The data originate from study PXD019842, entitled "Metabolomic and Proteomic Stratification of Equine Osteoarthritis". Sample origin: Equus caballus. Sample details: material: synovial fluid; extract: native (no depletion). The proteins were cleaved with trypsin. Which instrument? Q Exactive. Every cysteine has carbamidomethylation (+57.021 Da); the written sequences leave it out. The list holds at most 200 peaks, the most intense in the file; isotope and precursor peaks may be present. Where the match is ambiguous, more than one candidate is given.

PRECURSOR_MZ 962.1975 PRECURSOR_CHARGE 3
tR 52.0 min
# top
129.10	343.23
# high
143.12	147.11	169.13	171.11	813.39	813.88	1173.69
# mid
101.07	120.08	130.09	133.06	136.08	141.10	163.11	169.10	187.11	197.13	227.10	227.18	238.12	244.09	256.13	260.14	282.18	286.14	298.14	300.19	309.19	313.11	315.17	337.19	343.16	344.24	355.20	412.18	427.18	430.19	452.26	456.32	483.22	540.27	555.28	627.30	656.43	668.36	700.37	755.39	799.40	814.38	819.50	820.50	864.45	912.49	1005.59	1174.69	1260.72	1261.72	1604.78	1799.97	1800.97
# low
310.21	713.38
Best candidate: AVDQSVLLMKPEAELSPASVYSLLPVK
Assignment confidence: 90%
Other candidates: nothing close
Molecular formula: C131H218N30O40S
Calculated mass: 2883.5667 Da
Matched intensity: 62%
From protein: Alpha-2-macroglobulin (A2M, F6RI47)
Taxon: Equus caballus
Measured neutral mass: 2883.571 Da
Residues whose order the peaks leave open: A1-V2, Q4-L7, L8-K10, P11-L15, P17-A18, S19-V20, S22-L23, P25-V26
Assignments: 101.07 imm Q, 129.10 y1-H2O, 130.09 y1-NH3, 136.08 imm Y, 143.12 a2, 147.11 y1, 171.11 b2, 238.12 SPA-H2O internal, 256.13 SPA internal, 282.18 SVL-H2O internal, 286.14 b3, 298.14 PEA internal, 300.19 SVL internal, 310.21 LPV internal, 315.17 QSV internal, 337.19 KPE-H2O internal, 343.16 VDQ internal, 343.23 y3, 344.24 y3+i, 355.20 KPE internal, 427.18 PEAE internal, 430.19 VDQS internal, 456.32 y4, 483.22 b5-H2O, 540.27 PEAEL internal, 627.30 PEAELS internal, 656.43 y6, 713.38 b7, 819.50 y7, 820.50 y7+i, 1005.59 y9, 1173.69 y11, 1174.69 y11+i, 1260.72 y12, 1261.72 y12+i, 1799.97 y17, 1800.97 y17+i